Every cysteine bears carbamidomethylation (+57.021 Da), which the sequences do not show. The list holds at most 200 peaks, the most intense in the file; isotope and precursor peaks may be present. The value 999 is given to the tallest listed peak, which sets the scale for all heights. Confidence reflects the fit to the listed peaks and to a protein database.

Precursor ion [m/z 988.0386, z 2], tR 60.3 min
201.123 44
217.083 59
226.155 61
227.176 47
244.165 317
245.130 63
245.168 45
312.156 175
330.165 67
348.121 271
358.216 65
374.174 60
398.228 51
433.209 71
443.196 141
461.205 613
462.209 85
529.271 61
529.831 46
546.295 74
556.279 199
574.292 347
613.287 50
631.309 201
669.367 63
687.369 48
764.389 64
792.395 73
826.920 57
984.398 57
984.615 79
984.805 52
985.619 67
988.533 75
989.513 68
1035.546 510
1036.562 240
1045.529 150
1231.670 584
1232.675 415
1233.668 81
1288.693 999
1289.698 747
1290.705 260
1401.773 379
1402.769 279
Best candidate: ISEMLLGPVPEGFTFLPK, 90%
Mass error: +4.6 ppm
Explained intensity: 84%
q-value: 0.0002
From protein: tRNA-dihydrouridine(47) synthase [NAD(P)(+)] (NEZAVI_LOCUS5123, A0A9P0E9H5)
Protein positions: 538-555
Protein's organism: Nezara viridula
Neutral mass: 1974.063 Da
Fragment ions:
201.123 → b2
217.083 → int. SE
226.155 → y2-H2O
227.176 → int. LL
244.165 → y2
245.130 → int. ML
245.168 → y2 isotope
312.156 → b3-H2O
330.165 → b3
348.121 → int. SEM
358.216 → int. MLL
374.174 → int. EML
433.209 → a4
443.196 → b4-H2O
461.205 → b4
462.209 → b4 isotope
546.295 → a5
556.279 → b5-H2O
574.292 → b5
669.367 → b6-H2O
687.369 → b6
1035.546 → y9
1231.670 → y11
1232.675 → y11 isotope
1233.668 → y11 2nd isotope
1288.693 → y12
1289.698 → y12 isotope
1290.705 → y12 2nd isotope
1401.773 → y13
1402.769 → y13 isotope

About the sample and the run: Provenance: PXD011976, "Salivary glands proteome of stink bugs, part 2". Origin (species): Nezara viridula. The sample: material: salivary glands; sex and stage: mature female; extract: soluble protein extract, trypsin digest. Proteolytic enzyme: trypsin. Spectra from Q Exactive Plus.